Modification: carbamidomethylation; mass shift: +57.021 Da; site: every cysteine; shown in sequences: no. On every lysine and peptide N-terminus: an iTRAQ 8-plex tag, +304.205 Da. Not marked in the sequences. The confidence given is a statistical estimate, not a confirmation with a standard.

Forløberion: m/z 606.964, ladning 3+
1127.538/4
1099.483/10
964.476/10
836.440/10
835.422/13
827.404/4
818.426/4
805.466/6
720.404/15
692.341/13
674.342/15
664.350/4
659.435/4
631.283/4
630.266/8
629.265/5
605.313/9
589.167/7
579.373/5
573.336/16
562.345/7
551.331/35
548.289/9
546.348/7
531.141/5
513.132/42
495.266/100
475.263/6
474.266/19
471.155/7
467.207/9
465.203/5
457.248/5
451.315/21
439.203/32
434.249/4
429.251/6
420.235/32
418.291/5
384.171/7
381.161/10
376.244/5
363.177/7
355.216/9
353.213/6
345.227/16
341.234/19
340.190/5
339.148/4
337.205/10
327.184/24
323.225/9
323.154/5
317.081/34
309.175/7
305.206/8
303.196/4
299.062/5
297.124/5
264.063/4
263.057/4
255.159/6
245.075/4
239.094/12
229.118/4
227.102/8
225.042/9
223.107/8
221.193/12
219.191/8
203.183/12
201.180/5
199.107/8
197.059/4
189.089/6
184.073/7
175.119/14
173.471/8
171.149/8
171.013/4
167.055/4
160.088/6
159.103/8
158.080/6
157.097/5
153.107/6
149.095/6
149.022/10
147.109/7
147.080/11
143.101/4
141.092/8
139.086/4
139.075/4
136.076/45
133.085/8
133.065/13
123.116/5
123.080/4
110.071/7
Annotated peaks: y1 +R = 175.12 | y3 +GL = 345.23 | y4 +E = 474.27 | y5 +V = 573.34 | y6 +F = 720.40 | y7 +D = 835.42 | y8 +E = 964.48 | y9 +Y = 1127.54 | b1 +D = 420.24 | b2 +Q = 548.29 | b3 +G = 605.31 | b4 +S = 692.34 | b7 +YED = 1099.48 | y4-NH3 = 457.25 | b4-H2O = 674.34 | imm. Y = 136.08
Possible peptides: {"DQGSYEDFVEGLR": "very strong"}
Mods: only the fixed ones
Matched intensity: 23%
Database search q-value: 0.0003
Neutral mass: 1817.870 Da

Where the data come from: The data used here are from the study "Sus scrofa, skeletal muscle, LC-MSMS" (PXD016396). Sample organism: Sus scrofa domesticus. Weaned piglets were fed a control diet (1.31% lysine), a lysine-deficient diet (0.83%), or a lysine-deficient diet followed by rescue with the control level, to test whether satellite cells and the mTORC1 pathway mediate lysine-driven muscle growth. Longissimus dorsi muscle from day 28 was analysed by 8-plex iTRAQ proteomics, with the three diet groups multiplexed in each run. Muscle lysed in SDS/urea buffer with PMSF, reduced with TCEP, alkylated with iodoacetamide, trypsin digested, iTRAQ 8-plex labelled, pooled and fractionated; nano-LC-MS/MS on an Orbitrap instrument. Recorded for this sample: run type: fraction series; strain: Duroc x Landrace x Large White crossbred; material: longissimus dorsi skeletal muscle; multiplexed diets: control (1.31% lysine), lysine deficiency (0.83% lysine), lysine rescue, pooled reference; fraction: 8. The peptides come from proteins digested with trypsin. MS/MS on Orbitrap Fusion, fragmentation by HCD.